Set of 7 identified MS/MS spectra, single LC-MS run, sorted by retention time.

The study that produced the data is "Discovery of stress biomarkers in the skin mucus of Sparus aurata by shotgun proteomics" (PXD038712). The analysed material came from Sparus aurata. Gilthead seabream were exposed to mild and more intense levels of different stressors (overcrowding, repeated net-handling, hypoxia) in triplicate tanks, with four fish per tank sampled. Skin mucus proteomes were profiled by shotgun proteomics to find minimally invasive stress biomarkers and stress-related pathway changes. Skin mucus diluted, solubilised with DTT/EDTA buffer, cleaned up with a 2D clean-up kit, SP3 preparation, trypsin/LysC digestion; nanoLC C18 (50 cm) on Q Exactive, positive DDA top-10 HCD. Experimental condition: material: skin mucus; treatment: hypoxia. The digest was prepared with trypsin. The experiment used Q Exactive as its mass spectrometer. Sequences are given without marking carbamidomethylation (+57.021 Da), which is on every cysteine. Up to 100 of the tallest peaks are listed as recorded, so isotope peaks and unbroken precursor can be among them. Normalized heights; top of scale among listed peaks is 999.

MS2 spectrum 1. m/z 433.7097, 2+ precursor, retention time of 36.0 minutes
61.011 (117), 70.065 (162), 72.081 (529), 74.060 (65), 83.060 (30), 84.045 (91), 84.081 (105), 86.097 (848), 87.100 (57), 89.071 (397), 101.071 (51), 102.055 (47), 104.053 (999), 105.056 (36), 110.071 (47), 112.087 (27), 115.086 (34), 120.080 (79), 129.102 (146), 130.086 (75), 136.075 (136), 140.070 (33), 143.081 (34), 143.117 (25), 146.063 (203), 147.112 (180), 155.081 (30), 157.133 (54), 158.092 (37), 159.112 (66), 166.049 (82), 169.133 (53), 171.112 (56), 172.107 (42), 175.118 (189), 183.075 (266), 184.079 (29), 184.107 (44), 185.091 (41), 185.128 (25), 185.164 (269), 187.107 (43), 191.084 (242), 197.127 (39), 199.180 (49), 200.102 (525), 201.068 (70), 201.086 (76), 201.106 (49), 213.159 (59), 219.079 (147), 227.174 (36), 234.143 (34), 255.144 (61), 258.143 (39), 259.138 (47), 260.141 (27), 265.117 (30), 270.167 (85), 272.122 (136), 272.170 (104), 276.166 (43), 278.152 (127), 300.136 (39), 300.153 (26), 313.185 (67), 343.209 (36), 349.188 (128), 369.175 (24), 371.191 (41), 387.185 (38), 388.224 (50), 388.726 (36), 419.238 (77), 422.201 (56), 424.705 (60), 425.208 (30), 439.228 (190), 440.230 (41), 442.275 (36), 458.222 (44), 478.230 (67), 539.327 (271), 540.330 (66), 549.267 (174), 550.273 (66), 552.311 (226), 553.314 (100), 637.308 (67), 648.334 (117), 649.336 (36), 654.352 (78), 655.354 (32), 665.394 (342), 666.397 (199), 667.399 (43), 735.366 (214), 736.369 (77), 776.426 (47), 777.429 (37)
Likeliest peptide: MSVAEAMK (99%)
Mass error: +1.3 ppm | Bond coverage: 7 of 7 | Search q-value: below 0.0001 | Protein: Desmoplakin b (LOC115591463, A0A671W225) | Organism: Sparus aurata | Order not shown by the fragments: none
What each peak is: 72.08 is V immonium; 84.05 is E-H2O immonium; 84.08 is K-NH3 immonium; 102.06 is E immonium; 104.05 is M immonium; 105.06 is M immonium isotope; 129.10 is y1-H2O; 130.09 is y1-NH3; 147.11 is y1; 191.08 is a2; 201.07 is b2-H2O; 219.08 is b2; 258.14 is internal SVA; 260.14 is y2-H2O; 272.12 is internal AEA; 278.15 is y2; 300.14 is b3-H2O; 300.15 is internal VAE; 349.19 is y3; 371.19 is internal VAEA; 387.19 is internal SVAE; 424.71 is precursor-H2O 2+; 425.21 is precursor-H2O 2+ isotope; 478.23 is y4; 549.27 is y5; 550.27 is y5 isotope; 648.33 is y6; 649.34 is y6 isotope; 735.37 is y7; 736.37 is y7 isotope

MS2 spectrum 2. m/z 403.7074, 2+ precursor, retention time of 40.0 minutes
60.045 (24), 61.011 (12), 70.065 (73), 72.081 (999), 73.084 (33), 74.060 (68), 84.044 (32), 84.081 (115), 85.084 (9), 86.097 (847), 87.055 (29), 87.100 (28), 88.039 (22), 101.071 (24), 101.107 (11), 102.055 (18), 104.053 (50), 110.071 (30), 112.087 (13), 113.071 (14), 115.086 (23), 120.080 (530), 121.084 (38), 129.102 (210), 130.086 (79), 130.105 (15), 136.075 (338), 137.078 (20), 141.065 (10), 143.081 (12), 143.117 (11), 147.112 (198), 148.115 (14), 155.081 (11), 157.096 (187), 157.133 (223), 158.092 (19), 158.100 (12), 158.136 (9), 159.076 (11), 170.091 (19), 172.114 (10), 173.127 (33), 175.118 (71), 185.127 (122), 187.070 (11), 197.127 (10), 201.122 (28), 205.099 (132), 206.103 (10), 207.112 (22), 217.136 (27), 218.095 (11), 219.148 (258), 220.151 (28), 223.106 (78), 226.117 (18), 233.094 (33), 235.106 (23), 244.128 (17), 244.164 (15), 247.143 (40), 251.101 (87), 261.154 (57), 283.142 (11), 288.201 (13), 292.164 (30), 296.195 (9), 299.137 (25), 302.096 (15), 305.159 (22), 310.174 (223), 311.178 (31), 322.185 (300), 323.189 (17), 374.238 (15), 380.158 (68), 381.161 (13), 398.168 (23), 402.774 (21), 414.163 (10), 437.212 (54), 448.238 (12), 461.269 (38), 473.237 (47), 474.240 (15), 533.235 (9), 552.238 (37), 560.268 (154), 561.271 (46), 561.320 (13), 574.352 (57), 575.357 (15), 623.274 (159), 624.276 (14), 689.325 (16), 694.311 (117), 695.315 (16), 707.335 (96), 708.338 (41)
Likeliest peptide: NMLDSVK (85%)
Mass error: -0.2 ppm | Bond coverage: 3 of 6 | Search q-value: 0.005 | Protein: Tubulin-specific chaperone A (TBCA, A0A671V0R4) | Organism: Sparus aurata | Order not shown by the fragments: N1-M2, D4-V6
What each peak is: 60.05 is S immonium; 72.08 is V immonium; 73.08 is V immonium isotope; 84.08 is K-NH3 immonium; 85.08 is K-NH3 immonium isotope; 86.10 is L/I immonium; 87.06 is a1; 87.10 is L/I immonium isotope; 88.04 is D immonium; 101.11 is K immonium; 104.05 is M immonium; 129.10 is y1-H2O; 130.09 is y1-NH3; 130.11 is y1-H2O isotope; 147.11 is y1; 148.12 is y1 isotope; 218.10 is a2; 448.24 is y4; 561.32 is y5
Likely co-fragmented peptide: LAADDFR, 2+, precursor 404.20. Ions: 175.12 is y1; 185.13 is b2; 322.19 is y2; 437.21 is y3; 552.24 is y4; 623.27 is y5; 694.31 is y6

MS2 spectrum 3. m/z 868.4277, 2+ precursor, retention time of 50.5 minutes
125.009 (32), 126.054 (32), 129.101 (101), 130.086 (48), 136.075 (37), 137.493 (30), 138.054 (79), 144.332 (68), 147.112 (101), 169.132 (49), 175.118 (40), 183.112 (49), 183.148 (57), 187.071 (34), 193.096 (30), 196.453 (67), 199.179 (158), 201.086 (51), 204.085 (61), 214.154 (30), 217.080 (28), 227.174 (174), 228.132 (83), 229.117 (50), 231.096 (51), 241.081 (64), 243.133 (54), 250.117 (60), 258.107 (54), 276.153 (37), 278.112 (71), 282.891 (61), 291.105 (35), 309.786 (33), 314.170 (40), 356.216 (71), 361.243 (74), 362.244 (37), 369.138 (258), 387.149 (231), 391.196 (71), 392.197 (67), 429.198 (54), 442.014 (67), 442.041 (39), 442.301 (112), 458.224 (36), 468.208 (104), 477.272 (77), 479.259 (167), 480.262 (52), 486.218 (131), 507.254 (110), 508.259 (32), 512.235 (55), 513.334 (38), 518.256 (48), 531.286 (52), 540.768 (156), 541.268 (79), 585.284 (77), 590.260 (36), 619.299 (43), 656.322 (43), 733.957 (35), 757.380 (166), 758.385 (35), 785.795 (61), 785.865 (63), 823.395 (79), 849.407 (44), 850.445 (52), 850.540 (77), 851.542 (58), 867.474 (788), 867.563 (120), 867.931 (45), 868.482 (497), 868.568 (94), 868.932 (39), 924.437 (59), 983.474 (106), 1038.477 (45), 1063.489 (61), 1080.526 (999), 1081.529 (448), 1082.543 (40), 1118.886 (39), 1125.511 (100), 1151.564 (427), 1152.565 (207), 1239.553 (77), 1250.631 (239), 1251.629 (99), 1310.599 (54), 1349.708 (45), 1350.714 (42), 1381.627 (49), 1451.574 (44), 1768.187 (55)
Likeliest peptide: EEQVVAPPEPESAPTR (99%)
Mass error: -0.9 ppm | Bond coverage: 8 of 15 | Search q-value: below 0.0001 | Protein: Eukaryotic translation initiation factor 4 gamma 1 (EIF4G1, A0A671XZG8) | Organism: Sparus aurata | Order not shown by the fragments: E1-Q3, P8-E9, P10-E11, S12-T15
What each peak is: 175.12 is y1; 217.08 is internal ES; 228.13 is internal QV; 231.10 is a2; 241.08 is b2-H2O; 258.11 is internal EQ; 369.14 is b3-H2O; 387.15 is b3; 458.22 is a4; 468.21 is b4-H2O; 486.22 is b4; 531.29 is y5; 540.77 is y10 2+; 541.27 is y10 2+ isotope; 585.28 is b5; 656.32 is b6; 757.38 is y7; 758.39 is y7 isotope; 983.47 is y9; 1080.53 is y10; 1081.53 is y10 isotope; 1151.56 is y11; 1152.57 is y11 isotope; 1250.63 is y12; 1251.63 is y12 isotope; 1349.71 is y13; 1350.71 is y13 isotope

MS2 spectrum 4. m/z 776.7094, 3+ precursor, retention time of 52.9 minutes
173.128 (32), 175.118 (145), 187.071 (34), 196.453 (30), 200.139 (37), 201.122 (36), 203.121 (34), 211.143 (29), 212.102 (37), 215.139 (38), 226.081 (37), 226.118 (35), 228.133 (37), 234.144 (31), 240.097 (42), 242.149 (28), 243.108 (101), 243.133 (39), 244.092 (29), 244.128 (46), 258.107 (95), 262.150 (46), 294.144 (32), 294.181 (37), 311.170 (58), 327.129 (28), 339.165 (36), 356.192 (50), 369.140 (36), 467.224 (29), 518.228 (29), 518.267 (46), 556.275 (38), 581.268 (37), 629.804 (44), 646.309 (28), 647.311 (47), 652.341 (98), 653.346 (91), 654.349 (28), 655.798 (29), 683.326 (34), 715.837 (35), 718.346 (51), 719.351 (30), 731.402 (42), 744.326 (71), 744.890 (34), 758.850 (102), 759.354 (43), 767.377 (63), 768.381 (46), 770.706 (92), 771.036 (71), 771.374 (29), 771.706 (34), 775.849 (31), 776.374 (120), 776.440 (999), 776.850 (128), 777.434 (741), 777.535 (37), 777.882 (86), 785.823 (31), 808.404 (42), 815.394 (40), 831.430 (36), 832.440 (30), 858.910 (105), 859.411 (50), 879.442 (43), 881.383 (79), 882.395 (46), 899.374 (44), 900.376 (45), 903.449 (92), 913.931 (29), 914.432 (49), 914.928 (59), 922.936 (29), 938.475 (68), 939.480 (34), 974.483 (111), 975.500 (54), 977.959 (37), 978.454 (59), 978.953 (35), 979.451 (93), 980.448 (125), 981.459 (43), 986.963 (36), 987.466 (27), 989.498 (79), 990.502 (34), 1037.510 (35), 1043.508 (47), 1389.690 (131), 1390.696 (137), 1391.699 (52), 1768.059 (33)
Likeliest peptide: QNIQQSLSGSSSHAGDQELVSR (99%)
Mass error: -1.6 ppm | Bond coverage: 13 of 21 | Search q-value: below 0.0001 | Protein: Eukaryotic translation elongation factor 1 delta a (guanine nucleotide exchange protein) (eef1da, A0A671VHR5) | Organism: Sparus aurata | Order not shown by the fragments: Q1-N2, S8-S10, G15-D16, Q17-V20
What each peak is: 175.12 is y1; 226.08 is b2-NH3; 243.11 is b2; 244.09 is internal AGD; 262.15 is y2; 339.17 is b3-NH3; 356.19 is b3; 467.22 is b4-NH3; 556.28 is y10 2+; 731.40 is y6; 758.85 is y15 2+; 759.35 is y15 2+ isotope; 770.71 is precursor-H2O 3+; 771.04 is precursor-H2O 3+ isotope; 771.37 is precursor-H2O 3+ 2nd isotope; 771.71 is precursor-H2O 3+ 3rd isotope; 815.39 is y16 2+; 858.91 is y17 2+; 859.41 is y17 2+ isotope; 903.45 is y8; 913.93 is y18-H2O 2+; 914.43 is y18-NH3 2+; 914.93 is y18-NH3 2+ isotope; 922.94 is y18 2+; 974.48 is y9; 977.96 is y19-H2O 2+; 978.45 is y19-NH3 2+; 978.95 is y19-NH3 2+ isotope; 986.96 is y19 2+; 987.47 is y19 2+ isotope; 1043.51 is b10

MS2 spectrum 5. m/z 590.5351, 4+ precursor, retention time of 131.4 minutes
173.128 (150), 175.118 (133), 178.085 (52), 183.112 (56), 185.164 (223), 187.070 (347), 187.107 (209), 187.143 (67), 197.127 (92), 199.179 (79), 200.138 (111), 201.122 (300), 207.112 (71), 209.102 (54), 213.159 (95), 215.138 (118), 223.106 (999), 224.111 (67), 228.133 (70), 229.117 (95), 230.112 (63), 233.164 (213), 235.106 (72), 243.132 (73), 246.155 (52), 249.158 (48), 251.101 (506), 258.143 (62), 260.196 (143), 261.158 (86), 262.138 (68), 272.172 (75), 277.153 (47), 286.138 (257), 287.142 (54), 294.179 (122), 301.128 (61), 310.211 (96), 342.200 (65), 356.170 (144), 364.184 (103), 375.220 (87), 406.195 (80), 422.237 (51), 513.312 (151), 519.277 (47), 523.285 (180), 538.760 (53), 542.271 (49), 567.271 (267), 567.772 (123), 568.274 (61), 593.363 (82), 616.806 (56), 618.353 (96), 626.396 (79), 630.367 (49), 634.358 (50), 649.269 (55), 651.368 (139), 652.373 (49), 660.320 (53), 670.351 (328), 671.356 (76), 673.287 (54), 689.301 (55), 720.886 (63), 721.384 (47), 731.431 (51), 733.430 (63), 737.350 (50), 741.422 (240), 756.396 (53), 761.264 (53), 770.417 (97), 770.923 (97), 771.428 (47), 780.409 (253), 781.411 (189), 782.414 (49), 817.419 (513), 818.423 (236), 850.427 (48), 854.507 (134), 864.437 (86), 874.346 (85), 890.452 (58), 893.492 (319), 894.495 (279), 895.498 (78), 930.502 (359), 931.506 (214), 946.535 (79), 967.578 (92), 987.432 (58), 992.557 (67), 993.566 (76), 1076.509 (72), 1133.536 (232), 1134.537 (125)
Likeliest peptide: SVFAHYTSFSVGGECHGYLLK (90%)
Mass error: +0.4 ppm | Bond coverage: 10 of 20 | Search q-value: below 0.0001 | Protein: Microfibril-associated glycoprotein 4-like (LOC115579797, A0A671UI57) | Organism: Sparus aurata | Order not shown by the fragments: S1-V2, F3-H5, Y6-F9, G13-E14, C15-H16, G17-Y18, L20-K21
What each peak is: 187.11 is b2; 187.14 is y3 2+; 260.20 is y2; 538.76 is y9 2+; 542.27 is b5; 567.27 is y10 2+; 567.77 is y10 2+ isotope; 568.27 is y10 2+ 2nd isotope; 593.36 is y5; 616.81 is y11 2+; 660.32 is y12 2+; 890.45 is y7; 1076.51 is y9; 1133.54 is y10; 1134.54 is y10 isotope
Likely co-fragmented peptide: SYLFFTQFK, 2+, precursor 590.81. Ions: 251.10 is b2; 294.18 is y2; 364.18 is b3; 422.24 is y3; 523.29 is y4; 670.35 is y5; 817.42 is y6; 930.50 is y7

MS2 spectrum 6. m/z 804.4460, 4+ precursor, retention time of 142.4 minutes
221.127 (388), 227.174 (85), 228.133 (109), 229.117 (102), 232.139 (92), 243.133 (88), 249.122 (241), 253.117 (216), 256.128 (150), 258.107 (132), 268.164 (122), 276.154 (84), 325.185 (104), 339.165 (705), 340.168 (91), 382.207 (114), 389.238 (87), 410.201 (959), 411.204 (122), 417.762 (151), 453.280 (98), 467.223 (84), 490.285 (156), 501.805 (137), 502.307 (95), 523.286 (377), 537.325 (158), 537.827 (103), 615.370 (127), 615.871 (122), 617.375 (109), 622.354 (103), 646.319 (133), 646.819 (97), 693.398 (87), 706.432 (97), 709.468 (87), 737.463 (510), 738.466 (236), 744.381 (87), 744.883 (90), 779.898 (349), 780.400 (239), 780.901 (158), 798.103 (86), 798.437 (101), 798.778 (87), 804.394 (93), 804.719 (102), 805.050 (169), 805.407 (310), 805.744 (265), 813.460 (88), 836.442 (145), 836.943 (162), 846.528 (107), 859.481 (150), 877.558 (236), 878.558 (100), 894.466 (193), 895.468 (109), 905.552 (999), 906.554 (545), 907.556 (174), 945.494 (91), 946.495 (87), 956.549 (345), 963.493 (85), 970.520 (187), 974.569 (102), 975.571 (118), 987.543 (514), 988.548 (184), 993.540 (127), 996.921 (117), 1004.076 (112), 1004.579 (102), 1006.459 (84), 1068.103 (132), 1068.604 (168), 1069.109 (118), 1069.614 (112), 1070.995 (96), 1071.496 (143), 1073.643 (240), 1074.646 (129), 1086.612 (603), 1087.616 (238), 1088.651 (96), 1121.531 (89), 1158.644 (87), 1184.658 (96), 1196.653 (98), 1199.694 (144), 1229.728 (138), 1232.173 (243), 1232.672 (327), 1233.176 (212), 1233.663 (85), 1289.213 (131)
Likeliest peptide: LVSRPALPAPAVGIGTLHQQQQEAILTATFS (90%)
Mass error: +1.2 ppm | Bond coverage: 12 of 30 | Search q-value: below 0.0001 | Protein: 2-oxoadipate dehydrogenase complex component E1 (DHTKD1, A0A671UZF0) | Organism: Sparus aurata | Order not shown by the fragments: L1-L7, V12-G13, I14-Q20, Q22-E23, L26-T29, F30-S31
What each peak is: 228.13 is internal AVG; 253.12 is y2; 268.16 is internal PAV; 325.19 is internal PAVG; 417.76 is b8 2+; 453.28 is b9 2+; 501.81 is b10 2+; 502.31 is b10 2+ isotope; 537.33 is b11 2+; 537.83 is b11 2+ isotope; 615.37 is b13 2+; 615.87 is b13 2+ isotope; 709.47 is a7; 737.46 is b7; 738.47 is b7 isotope; 798.10 is b23 3+; 798.44 is b23 3+ isotope; 798.78 is b23 3+ 2nd isotope; 859.48 is b25 3+; 877.56 is a9; 878.56 is a9 isotope; 905.55 is b9; 906.55 is b9 isotope; 907.56 is b9 2nd isotope; 1004.08 is b20 2+; 1004.58 is b20 2+ isotope; 1068.10 is b21 2+; 1068.60 is b21 2+ isotope; 1069.11 is b21 2+ 2nd isotope; 1069.61 is b21 2+ 3rd isotope; 1073.64 is b11; 1074.65 is b11 isotope; 1196.65 is b23 2+; 1229.73 is b13; 1232.17 is b24 2+; 1232.67 is b24 2+ isotope; 1233.18 is b24 2+ 2nd isotope

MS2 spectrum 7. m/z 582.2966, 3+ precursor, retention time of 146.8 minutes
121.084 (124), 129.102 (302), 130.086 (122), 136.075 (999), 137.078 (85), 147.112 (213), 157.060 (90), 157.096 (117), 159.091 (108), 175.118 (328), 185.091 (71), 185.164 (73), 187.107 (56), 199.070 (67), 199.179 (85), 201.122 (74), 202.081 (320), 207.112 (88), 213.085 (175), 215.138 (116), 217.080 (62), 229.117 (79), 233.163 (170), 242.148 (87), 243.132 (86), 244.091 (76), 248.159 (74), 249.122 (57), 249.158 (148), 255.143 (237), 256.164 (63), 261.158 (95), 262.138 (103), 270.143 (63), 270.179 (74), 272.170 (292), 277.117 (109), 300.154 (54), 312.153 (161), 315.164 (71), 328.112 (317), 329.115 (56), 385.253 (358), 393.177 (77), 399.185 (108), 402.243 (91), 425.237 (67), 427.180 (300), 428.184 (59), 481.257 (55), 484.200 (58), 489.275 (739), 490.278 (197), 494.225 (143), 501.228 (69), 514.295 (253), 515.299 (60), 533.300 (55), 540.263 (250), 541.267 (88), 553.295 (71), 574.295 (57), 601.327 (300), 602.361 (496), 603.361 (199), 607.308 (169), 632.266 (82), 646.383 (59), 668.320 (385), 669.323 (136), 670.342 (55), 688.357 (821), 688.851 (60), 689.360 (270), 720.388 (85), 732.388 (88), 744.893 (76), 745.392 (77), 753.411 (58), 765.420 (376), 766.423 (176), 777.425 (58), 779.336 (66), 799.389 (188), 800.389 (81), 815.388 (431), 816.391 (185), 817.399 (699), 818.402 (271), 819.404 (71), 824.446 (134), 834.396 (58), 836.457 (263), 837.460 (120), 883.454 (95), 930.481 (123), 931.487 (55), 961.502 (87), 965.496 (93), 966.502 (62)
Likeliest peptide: DPDVLQFLESSELPR (99%)
Mass error: +0.0 ppm | Bond coverage: 13 of 14 | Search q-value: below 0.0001 | Protein: Sorting nexin-2 (SNX2, A0A671UT52) | Organism: Sparus aurata | Order not shown by the fragments: D1-P2
What each peak is: 175.12 is y1; 185.09 is a2; 213.09 is b2; 255.14 is y2-NH3; 272.17 is y2; 312.15 is internal PDV; 328.11 is b3; 329.12 is b3 isotope; 385.25 is y3; 399.19 is a4; 425.24 is internal PDVL; 427.18 is b4; 428.18 is b4 isotope; 514.30 is y4; 515.30 is y4 isotope; 540.26 is b5; 541.27 is b5 isotope; 553.30 is internal PDVLQ; 601.33 is y5; 668.32 is b6; 669.32 is b6 isotope; 670.34 is y6-H2O; 688.36 is y6; 689.36 is y6 isotope; 799.39 is y7-H2O; 800.39 is y7-H2O isotope; 815.39 is b7; 816.39 is b7 isotope; 817.40 is y7; 818.40 is y7 isotope; 819.40 is y7 2nd isotope; 930.48 is y8; 931.49 is y8 isotope